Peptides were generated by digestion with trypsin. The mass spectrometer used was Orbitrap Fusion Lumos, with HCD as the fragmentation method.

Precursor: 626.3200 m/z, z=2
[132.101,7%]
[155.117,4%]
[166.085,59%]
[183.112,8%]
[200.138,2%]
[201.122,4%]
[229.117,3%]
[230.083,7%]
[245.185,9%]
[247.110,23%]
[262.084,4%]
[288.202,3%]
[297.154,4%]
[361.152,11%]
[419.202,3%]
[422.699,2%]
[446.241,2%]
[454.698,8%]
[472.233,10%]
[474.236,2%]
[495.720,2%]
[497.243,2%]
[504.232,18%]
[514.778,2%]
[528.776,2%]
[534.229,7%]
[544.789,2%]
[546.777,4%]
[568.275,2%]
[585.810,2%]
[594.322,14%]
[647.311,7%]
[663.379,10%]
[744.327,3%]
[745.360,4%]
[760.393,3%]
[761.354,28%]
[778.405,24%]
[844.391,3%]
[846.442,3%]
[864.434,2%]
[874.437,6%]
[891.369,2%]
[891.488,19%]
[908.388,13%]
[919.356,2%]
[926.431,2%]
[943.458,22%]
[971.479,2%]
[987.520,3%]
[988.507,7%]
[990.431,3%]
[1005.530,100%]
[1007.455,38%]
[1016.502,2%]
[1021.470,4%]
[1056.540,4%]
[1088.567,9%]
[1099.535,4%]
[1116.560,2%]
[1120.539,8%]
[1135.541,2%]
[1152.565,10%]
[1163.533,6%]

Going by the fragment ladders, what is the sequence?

The precursor sits at m/z 626.3200 with charge 2+, so the neutral mass is 1250.625 Da.

y series from the C-terminal end, starting value H2O + H+ (19.018):
y1 132.101: +113.083 = L/I
y2 245.185: +113.084 = L/I
y? 663.379: +418.194 = an open gap
y? 778.405: +115.026 = D
y? 891.488: +113.083 = L/I
y? 1005.530: +114.042 = N
y? 1152.565: +147.035 = M(+15.99)
From the last y ion to the whole peptide (MH+): 99.07 = V

In the b series, reading runs from the N-terminus and begins at a proton (1.007):
b2 247.110: +246.103 = a gap (could be M(+15.99) + V, in either order)
b3 361.152: +114.042 = N
b4 474.236: +113.084 = L/I
b6 745.360: +271.124 = a gap (could be D + R, in either order)
b8 1007.455: +262.095 = a gap (could be D + F, or M + M, in either order)
b9 1120.539: +113.084 = L/I
Mass difference, last b ion to MH+ minus H2O: 113.08 = L/I

Across the two ladders, b 745.360 to the complement of y 663.379: 156.10 = R

What the steps support is VM[+15.9949]NLDR(262.095 Da)LL; they leave the rest open. Leu and Ile weigh the same, so both are written L.

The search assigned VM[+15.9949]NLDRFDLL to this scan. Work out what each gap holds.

262.095 Da is FD, whose residues add up to 262.095.
Its calculated mass is 1250.633 Da, and the precursor gives 1250.625.

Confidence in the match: 99%
Identified fragments:
mz,ion
132.101,y1
183.112,b2-CH4SO
201.122,LD-CO internal
229.117,LD internal
245.185,y2
247.110,b2
262.084,M[+15.9949]N internal
297.154,b3-CH4SO
361.152,b3
419.202,DRF internal
446.241,a4
474.236,b4
495.720,b8-NH3^2+
504.232,b8^2+
534.229,DRFD internal
568.275,y9-NH3^2+
594.322,p-CH4SO^2+
663.379,y5
745.360,b6
760.393,y6-H2O
778.405,y6
891.488,y7
943.458,b8-CH4SO
987.520,y8-H2O
988.507,y8-NH3
990.431,b8-NH3
1005.530,y8
1007.455,b8
1056.540,b9-CH4SO
1088.567,y9-CH4SO
1120.539,b9
1135.541,y9-NH3
1152.565,y9